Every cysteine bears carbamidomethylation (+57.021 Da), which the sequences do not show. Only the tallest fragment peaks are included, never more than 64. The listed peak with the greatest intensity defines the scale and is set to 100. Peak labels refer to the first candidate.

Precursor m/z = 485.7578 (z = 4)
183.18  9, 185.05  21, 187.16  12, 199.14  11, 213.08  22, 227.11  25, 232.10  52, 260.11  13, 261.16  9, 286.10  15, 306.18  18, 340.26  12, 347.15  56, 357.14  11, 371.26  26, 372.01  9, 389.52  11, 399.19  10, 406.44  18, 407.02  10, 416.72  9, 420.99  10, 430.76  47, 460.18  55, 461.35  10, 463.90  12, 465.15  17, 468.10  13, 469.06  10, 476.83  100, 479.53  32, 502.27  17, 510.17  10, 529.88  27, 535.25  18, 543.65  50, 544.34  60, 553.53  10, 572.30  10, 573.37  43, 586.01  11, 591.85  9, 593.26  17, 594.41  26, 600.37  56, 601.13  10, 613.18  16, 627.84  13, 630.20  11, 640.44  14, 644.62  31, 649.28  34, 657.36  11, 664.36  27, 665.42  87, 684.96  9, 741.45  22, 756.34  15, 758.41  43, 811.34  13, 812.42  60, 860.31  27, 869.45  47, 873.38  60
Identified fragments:
232.10	y2+
347.15	y3+
460.18	y4+
573.37	y5+
741.45	y7+
535.25	b4+
649.28	b5+
860.31	b7+
430.76	b7++
479.53	b8++
543.65	b9++
600.37	b10++
461.35	y4+ isotope
Top hit: LHFHNPNPEIPALLDGR (0.99)
Modified residues: none; Formula: C88H134N26O24; Theoretical neutral mass: 1939.0064 Da; Precursor mass error: -2.2 ppm; Explained intensity: 31%; Bond coverage: 10 of 16; Protein match: Fatty acid synthase (Fasn, P19096); Position in protein: 357-373; Protein's organism: Mus musculus; Residues the ladder does not order: L1-H4, P6-N7, P11-A12, G16-R17

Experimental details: Taxon: Mus musculus. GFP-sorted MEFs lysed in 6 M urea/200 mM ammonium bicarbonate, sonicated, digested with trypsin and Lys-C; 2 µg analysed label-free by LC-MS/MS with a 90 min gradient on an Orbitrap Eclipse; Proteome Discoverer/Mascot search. Recorded for this sample: material: oncogene-expressing (E1A, HRas G12V) mouse embryonic fibroblasts; genotype: Rnf144b knockdown (shRNA); medium: DMEM with 10% FBS. The digest was prepared with trypsin. The spectra come from Orbitrap Eclipse, and fragmentation was by HCD. Fragment tolerance: 0.5 m/z.